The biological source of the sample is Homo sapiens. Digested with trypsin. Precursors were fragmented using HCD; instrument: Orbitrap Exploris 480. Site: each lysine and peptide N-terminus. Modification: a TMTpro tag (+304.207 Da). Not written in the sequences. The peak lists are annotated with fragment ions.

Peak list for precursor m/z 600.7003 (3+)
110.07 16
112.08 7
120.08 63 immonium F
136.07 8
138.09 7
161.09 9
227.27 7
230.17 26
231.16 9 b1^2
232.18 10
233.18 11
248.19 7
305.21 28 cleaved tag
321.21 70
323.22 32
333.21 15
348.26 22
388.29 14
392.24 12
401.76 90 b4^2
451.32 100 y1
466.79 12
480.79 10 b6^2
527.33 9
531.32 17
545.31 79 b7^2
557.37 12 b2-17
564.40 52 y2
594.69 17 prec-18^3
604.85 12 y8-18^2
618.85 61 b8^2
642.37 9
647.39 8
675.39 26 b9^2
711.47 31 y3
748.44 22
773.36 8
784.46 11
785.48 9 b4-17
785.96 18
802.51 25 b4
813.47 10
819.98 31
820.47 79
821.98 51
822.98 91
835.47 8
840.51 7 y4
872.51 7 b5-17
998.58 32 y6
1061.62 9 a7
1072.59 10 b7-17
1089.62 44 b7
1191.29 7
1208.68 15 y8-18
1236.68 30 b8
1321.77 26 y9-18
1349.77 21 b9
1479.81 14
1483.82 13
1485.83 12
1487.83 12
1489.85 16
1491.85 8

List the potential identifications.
{"RILDSAEFIK": "99%"}

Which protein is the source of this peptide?
General transcription factor II-I (GTF2I, P78347), residues 928 to 937.